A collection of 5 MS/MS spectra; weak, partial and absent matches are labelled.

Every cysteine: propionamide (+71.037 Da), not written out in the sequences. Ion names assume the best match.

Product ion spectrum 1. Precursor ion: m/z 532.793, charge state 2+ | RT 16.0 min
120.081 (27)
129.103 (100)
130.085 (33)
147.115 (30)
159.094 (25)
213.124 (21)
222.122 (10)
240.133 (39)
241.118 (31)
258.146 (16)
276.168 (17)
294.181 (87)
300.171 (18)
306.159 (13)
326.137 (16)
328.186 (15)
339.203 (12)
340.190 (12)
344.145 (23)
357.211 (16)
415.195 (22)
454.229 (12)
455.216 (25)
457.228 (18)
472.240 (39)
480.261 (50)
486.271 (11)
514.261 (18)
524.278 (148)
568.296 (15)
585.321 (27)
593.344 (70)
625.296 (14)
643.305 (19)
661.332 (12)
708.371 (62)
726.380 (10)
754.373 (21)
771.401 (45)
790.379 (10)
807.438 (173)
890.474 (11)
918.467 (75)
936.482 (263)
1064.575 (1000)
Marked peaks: y1 +K at 147.12 | y2 +F at 294.18 | y3 +W at 480.26 | y4 +L at 593.34 | y5 +D at 708.37 | y6 +V at 807.44 | y7 +E at 936.48 | b2 +KE at 258.15 | b3 +V at 357.21 | b4 +D at 472.24 | b5 +L at 585.32 | b6 +W at 771.40 | b7 +F at 918.47 | y1-H2O at 129.10 | y1-NH3 at 130.09 | y2-H2O at 276.17 | b2-H2O at 240.13 | b2-NH3 at 241.12 | b3-H2O at 339.20 | b3-NH3 at 340.19 | b4-H2O at 454.23 | b4-NH3 at 455.22 | b5-NH3 at 568.30 | b6-NH3 at 754.37 | a7 at 890.47 | prec-NH3^2 at 524.28 | prec at 1064.58 | internal-LW at 300.17 | internal-EVD-H2O at 326.14 | internal-VDL at 328.19 | internal-EVD at 344.15 | internal-DLW at 415.20 | internal-EVDL at 457.23 | immonium F at 120.08 | immonium W at 159.09
Ranked matches:
1. KEVDLWFK 0.99
Modified residues: none
Organism: Dicentrarchus labrax

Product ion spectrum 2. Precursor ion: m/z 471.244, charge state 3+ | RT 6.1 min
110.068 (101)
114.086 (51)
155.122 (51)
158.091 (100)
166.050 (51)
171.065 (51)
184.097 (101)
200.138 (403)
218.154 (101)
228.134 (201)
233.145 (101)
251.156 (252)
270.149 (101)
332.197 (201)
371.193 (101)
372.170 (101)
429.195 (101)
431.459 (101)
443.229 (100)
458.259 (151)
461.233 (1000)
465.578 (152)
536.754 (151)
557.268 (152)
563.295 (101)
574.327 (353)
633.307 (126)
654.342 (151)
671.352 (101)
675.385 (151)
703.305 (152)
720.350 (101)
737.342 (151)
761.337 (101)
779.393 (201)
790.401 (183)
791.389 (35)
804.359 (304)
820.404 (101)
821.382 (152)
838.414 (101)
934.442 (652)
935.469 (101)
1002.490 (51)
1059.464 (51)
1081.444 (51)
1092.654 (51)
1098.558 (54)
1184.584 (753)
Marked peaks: y2 +AK at 218.15 | y3 +N at 332.20 | y4 +E at 461.23 | y5 +L at 574.33 | y7 +DT at 790.40 | y9 +GS at 934.44 | y11 +IH at 1184.58 | b2 +NI at 228.13 | b8 at 838.41 | b12^2 at 633.31 | y4-H2O at 443.23 | b8-H2O at 820.40 | b8-NH3 at 821.38 | a2 at 200.14
Ranked matches:
1. NIIHGSDTLENAK 0.99
Modified residues: none
Organism: Dicentrarchus labrax

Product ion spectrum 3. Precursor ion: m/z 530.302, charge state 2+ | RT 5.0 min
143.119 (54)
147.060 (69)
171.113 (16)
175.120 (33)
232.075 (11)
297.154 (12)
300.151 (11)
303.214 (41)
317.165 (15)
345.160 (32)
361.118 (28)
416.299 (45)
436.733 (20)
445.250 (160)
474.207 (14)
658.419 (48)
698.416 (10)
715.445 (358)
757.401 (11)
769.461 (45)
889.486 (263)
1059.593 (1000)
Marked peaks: y1 +R at 175.12 | y2 +K at 303.21 | y3 +I at 416.30 | y5 +EI at 658.42 | y6 +G at 715.45 | y7 +C at 889.49 | y7^2 at 445.25 | b2 +GL at 171.11 | b3 +C at 345.16 | b7 at 757.40 | y6-NH3 at 698.42 | y7-NH3^2 at 436.73 | a2 at 143.12 | a3 at 317.17 | prec at 1059.59 | internal-CG at 232.08 | internal-CGE at 361.12
Ranked matches:
1. GLCGEIIKR 0.99
Modified residues: only the fixed ones
Organism: Dicentrarchus labrax

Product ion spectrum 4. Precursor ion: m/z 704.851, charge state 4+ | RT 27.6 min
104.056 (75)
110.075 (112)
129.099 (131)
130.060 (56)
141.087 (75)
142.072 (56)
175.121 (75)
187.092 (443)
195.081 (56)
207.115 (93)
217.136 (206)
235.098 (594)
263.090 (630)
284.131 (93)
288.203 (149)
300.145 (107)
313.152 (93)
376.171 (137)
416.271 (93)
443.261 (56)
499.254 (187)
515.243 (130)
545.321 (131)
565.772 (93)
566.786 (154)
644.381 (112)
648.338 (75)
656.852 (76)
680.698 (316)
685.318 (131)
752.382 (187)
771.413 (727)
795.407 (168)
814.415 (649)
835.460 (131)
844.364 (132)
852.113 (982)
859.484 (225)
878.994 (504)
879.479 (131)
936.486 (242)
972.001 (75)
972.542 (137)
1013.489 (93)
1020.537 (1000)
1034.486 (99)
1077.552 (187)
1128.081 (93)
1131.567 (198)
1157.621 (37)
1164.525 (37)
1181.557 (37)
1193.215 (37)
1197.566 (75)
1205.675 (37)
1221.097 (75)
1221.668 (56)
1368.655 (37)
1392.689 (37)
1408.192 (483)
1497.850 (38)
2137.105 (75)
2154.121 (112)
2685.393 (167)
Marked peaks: y1 +R at 175.12 | y7 at 859.48 | y14^2 at 771.41 | y15^2 +K at 835.46 | y16^2 +S at 878.99 | y17^2 +D at 936.49 | y18^2 +A at 972.00 | y18^3 at 648.34 | y19^2 +P at 1020.54 | y19^3 at 680.70 | y20 +N at 2154.12 | y20^2 at 1077.55 | y21^2 +T at 1128.08 | y21^3 at 752.38 | y22^3 +E at 795.41 | y23^2 +G at 1221.10 | y23^3 at 814.42 | y24^3 +L at 852.11 | y25 +M at 2685.39 | b2 +MM at 263.09 | b3 +L at 376.17 | y20-NH3 at 2137.11 | internal-TNP at 313.15 | internal-PADSK at 499.25
Ranked matches:
1. MMLGETNPADSKPGSIRGDLCINIGR 0.99
Modified residues: only the fixed ones
Organism: Dicentrarchus labrax

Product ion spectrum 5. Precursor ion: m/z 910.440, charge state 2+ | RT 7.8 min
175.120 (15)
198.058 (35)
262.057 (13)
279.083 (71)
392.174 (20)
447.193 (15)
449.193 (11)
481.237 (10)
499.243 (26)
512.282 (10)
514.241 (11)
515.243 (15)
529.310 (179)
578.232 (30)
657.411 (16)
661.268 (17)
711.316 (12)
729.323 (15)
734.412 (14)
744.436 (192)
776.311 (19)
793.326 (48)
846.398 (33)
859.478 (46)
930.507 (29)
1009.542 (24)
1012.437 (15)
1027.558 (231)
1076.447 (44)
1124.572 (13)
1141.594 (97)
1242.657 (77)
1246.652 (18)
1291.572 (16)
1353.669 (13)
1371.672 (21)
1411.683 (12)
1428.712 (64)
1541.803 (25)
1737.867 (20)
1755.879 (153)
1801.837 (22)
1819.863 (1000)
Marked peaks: y1 +R at 175.12 | y5 at 529.31 | y6 +K at 657.41 | y7 +S at 744.44 | y8 +D at 859.48 | y9 +A at 930.51 | y10 +P at 1027.56 | y11 +N at 1141.59 | y12 +T at 1242.66 | y13 +E at 1371.67 | y14 +G at 1428.71 | y15 +L at 1541.80 | b2 +MM(ox) at 279.08 | b3 +L at 392.17 | b4 +G at 449.19 | b5 +E at 578.23 | b7 +TN at 793.33 | b10 +PAD at 1076.45 | b12 +SK at 1291.57 | y5-NH3 at 512.28 | y10-H2O at 1009.54 | y11-NH3 at 1124.57 | y13-H2O at 1353.67 | y14-NH3 at 1411.68 | b6-H2O at 661.27 | b7-CH4SO at 729.32 | b7-NH3 at 776.31 | internal-M(ox)LGE at 447.19
Ranked matches:
1. MM(ox)LGETNPADSKPGSIR 0.75
2. M(ox)MLGETNPADSKPGSIR 0.25
The site of the modification is ambiguous.
Organism: Dicentrarchus labrax

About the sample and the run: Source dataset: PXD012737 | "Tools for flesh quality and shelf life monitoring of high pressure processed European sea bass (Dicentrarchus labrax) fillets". The sample comes from Dicentrarchus labrax. Myofibrillar (Tris/DTT/SDS) or sarcoplasmic (Tris) muscle extracts, acrylamide alkylation, short-GeLC in-gel trypsin digestion, C18 cleanup; nanoLC ChromXP C18 45 min gradient, TripleTOF 5600, IDA library of pooled mixture then SWATH per pool. The proteins were cleaved with trypsin. The instrument used was TripleTOF 5600.